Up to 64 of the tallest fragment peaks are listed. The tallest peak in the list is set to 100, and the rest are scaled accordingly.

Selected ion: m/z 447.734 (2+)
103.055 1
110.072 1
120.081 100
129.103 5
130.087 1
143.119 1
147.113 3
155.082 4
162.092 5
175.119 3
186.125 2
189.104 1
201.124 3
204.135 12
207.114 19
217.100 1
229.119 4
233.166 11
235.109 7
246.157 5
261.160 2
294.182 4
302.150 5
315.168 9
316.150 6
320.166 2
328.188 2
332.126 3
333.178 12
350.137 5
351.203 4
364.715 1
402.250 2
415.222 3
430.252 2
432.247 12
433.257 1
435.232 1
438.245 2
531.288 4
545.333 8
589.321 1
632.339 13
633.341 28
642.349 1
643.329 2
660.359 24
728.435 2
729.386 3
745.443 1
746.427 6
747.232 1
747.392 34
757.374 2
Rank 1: FSDIVEGK (99%)
Molecular formula: C40H63N9O14; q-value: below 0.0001; From protein: DNA-directed RNA polymerase subunit beta' (rpoC, Q727C6); Position in protein: 1032-1039; Measured neutral mass: 893.453 Da
Peak identities: 147.11 (y1) | 204.14 (y2) | 333.18 (y3) | 432.25 (y4) | 545.33 (y5) | 660.36 (y6) | 747.39 (y7) | 235.11 (b2) | 350.14 (b3) | 129.10 (y1-18) | 130.09 (y1-17) | 186.13 (y2-18) | 315.17 (y3-18) | 316.15 (y3-17) | 415.22 (y4-17) | 642.35 (y6-18) | 643.33 (y6-17) | 729.39 (y7-18) | 217.10 (b2-18) | 332.13 (b3-18) | 207.11 (a2) | 201.12 (DI-28 internal) | 229.12 (DI internal) | 328.19 (DIV internal) | 120.08 (F immonium)

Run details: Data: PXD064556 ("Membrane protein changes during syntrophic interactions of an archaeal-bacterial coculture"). The study's record names Nitratidesulfovibrio vulgaris str. Hildenborough and Methanococcus maripaludis S2. Recorded for this sample: material: whole cells; medium: CCMA medium, anaerobic, 37 °C; time: stationary phase. The protein sample was treated with trypsin for digestion. MS2 spectra: HCD, acquired on Orbitrap Exploris 480.